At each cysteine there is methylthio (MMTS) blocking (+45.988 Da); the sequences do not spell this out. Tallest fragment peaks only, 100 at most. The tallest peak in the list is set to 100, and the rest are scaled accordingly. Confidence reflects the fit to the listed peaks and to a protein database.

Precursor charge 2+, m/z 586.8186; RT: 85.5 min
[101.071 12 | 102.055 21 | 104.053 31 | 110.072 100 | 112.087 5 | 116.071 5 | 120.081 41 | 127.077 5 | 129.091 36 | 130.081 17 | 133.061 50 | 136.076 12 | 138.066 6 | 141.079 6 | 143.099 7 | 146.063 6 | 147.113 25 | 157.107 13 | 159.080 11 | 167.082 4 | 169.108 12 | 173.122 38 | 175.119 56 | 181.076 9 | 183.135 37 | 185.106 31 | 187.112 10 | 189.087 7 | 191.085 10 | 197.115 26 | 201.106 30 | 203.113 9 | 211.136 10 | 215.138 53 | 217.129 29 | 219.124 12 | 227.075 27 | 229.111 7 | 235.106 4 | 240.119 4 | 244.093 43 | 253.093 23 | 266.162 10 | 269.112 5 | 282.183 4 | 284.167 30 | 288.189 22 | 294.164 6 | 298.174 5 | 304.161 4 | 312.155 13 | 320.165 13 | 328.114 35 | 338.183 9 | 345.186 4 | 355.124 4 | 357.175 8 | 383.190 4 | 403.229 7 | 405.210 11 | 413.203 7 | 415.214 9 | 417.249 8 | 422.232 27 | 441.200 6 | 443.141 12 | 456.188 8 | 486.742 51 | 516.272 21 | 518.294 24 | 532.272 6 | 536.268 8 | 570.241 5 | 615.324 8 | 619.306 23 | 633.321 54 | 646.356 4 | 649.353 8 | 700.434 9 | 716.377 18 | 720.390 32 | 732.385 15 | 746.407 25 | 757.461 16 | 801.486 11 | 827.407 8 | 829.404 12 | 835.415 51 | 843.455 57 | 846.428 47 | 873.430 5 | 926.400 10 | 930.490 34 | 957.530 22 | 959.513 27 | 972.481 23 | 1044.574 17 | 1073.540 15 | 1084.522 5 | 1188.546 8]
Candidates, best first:
#1 VNINLSDELR (0.90)
Mods: none; Formula: C49H85N15O18; Monoisotopic mass: 1171.6197 Da; Explained intensity: 14%; Backbone bonds with an ion: 8 of 9; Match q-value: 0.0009; Neutral mass: 1171.623 Da
Labelled peaks:
mz,ion
175.119,y1+
417.249,y3+
532.272,y4+
619.306,y5+
732.385,y6+
846.428,y7+
959.513,y8+
1073.540,y9+
157.107,y1-H2O+
829.404,y7-NH3+
415.214,y7-NH3++
102.055,imm E
112.087,imm R-NH3

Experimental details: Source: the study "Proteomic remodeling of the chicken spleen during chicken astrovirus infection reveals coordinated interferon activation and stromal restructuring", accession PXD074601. Organism: Gallus gallus. Sample conditions: strain: specific-pathogen-free White Leghorn; material: spleen; time: 4 days post-infection. The enzyme used for digestion was trypsin. The peptides were measured on Q Exactive.